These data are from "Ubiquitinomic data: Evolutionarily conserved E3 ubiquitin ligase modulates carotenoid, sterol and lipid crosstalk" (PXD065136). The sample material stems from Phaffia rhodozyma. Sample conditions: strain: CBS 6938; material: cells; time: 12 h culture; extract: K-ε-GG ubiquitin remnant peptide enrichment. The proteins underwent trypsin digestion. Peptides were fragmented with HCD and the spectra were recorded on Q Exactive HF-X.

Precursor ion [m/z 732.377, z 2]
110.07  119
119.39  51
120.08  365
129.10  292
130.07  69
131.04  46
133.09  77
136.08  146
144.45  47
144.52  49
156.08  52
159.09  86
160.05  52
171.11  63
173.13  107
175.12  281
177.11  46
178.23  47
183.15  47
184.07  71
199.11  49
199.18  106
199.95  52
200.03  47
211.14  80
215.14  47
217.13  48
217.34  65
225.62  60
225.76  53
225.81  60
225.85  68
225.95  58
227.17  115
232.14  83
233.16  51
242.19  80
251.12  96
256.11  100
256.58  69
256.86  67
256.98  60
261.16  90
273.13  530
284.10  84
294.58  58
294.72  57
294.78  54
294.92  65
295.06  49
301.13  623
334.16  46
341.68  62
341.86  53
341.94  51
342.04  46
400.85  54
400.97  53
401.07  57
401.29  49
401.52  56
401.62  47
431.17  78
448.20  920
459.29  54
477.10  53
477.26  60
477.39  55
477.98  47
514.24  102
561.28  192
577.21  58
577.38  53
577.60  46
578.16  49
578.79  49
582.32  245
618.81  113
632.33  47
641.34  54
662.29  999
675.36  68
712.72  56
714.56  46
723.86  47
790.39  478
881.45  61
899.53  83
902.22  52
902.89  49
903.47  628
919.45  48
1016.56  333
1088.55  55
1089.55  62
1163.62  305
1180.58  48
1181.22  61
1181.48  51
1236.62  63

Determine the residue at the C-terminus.
R (arginine).

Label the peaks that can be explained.
662.29 is y6, 448.20 is b3, 903.47 is y8, 301.13 is b2, 273.13 is a2, 790.39 is y7, 120.08 is immonium F, 1016.56 is y9, 1163.62 is y10, 175.12 is y1, 582.32 is y10++, 561.28 is b4, 227.17 is internal-IL, 199.18 is internal-IL-CO, 261.16 is internal-FI, 159.09 is immonium W, 284.10 is b2-NH3, 242.19 is internal-LK, 431.17 is b3-NH3, 675.36 is y11++, 233.16 is internal-FI-CO, 723.86 is parent-NH3++, 334.16 is internal-WF

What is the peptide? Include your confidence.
{"NWFILKPGMSDR": 0.99}

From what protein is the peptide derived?
Predicted tubulin-tyrosine ligase (A0A0F7SS09), residues 179 to 190.